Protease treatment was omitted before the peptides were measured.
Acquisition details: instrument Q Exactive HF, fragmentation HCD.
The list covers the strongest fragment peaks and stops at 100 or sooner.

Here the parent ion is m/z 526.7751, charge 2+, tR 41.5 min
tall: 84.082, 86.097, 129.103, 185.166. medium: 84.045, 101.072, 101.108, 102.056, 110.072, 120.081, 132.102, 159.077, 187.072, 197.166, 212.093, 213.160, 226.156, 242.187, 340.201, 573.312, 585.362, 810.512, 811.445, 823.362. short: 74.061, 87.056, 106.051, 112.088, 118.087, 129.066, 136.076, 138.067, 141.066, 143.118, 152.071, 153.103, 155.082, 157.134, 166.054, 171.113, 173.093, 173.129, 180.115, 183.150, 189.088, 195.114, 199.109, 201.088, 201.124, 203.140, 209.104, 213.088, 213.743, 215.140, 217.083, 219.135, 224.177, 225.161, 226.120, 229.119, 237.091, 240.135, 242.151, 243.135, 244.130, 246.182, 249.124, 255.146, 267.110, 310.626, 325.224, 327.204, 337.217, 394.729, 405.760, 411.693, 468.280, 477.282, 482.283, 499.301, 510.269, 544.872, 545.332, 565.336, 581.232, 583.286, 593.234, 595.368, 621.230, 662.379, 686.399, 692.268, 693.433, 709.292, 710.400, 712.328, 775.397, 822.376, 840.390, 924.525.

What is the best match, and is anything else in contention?
VIQENEHAL
Est. probability: 99%

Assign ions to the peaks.
E-H2O immonium at 84.045; L/I immonium at 86.097; N immonium at 87.056; Q immonium at 101.072; E immonium at 102.056; H immonium at 110.072; y1+ at 132.102; a2+ at 185.166; y2+ at 203.140; b2+ at 213.160; y4-H2O++ at 226.120; y3+ at 340.201; y7-H2O++ at 411.693; y5+ at 583.286; y6+ at 712.328; y7-H2O+ at 822.376; y7-NH3+ at 823.362; y7+ at 840.390

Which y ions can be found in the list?
y1, y2, y3, y5, y6 and y7.

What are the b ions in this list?
b2.

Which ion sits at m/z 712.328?
m/z 712.328 = y6+; the last 6 residues (ENEHAL), charge 1+.

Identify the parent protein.
Structural maintenance of chromosomes protein 4 (SMC4, Q9NTJ3), residues 999 to 1007.